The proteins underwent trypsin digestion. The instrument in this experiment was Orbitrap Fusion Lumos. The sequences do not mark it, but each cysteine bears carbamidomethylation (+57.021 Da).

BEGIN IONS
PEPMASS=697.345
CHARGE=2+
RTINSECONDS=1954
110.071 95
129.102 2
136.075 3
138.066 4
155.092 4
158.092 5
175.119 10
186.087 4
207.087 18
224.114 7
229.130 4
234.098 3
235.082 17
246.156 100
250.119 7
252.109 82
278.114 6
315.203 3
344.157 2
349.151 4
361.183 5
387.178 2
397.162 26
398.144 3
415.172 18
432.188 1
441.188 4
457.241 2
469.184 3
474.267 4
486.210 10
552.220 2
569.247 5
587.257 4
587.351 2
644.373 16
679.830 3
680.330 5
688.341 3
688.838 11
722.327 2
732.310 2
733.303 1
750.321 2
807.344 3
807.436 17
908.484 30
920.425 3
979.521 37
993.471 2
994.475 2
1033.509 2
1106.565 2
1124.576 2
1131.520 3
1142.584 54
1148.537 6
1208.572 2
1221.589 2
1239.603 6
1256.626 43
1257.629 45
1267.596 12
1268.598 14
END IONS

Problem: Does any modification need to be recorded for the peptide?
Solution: No.

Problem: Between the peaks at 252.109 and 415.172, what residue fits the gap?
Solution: Measured gap 163.063 versus residue mass 163.063: a match to tyrosine (Y).

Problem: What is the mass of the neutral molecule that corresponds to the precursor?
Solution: By the relation M = (m/z − 1.00728) × 2, M is 1392.675 Da.

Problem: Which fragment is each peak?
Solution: 110.071 -> Imm-H, 136.075 -> Imm-Y, 158.092 -> y1-NH3, 175.119 -> y1, 224.114 -> a2, 229.130 -> y2-NH3, 234.098 -> b2-H2O, 235.082 -> b2-NH3, 246.156 -> y2, 250.119 -> internal NY-CO, 252.109 -> b2, 278.114 -> internal NY, 344.157 -> y3-NH3, 349.151 -> internal NYA, 361.183 -> y3, 387.178 -> a3, 397.162 -> b3-H2O, 398.144 -> b3-NH3, 415.172 -> b3, 457.241 -> y4-NH3, 469.184 -> b4-NH3, 474.267 -> y4, 486.210 -> b4, 569.247 -> b5-H2O, 587.257 -> b5, 587.351 -> y5, 644.373 -> y6, 688.341 -> precursor-H2O++, 688.838 -> precursor-NH3++, 722.327 -> a6, 732.310 -> b6-H2O, 750.321 -> b6, 807.344 -> b7, 807.436 -> y7, 908.484 -> y8, 920.425 -> b8, 979.521 -> y9, 1033.509 -> b9, 1124.576 -> y10-H2O, 1131.520 -> b10-NH3, 1142.584 -> y10, 1148.537 -> b10, 1239.603 -> y11-NH3, 1256.626 -> y11, 1257.629 -> y11 isotope

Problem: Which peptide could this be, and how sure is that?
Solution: HNYATYGILDAR
Estimated confidence: 99%

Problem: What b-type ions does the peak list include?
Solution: b2, b3, b4, b5, b6, b7, b8, b9 and b10.

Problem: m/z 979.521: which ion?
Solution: The peak at m/z 979.521 belongs to y9, i.e. the last 9 residues (ATYGILDAR), charge 1+.

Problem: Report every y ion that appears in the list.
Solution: y1, y2, y3, y4, y5, y6, y7, y8, y9, y10 and y11.

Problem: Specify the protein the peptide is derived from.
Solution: TonB-dependent receptor (CTM46_04845, A0A2D3LKE4), residues 636 to 647 (shared; other genes: 10).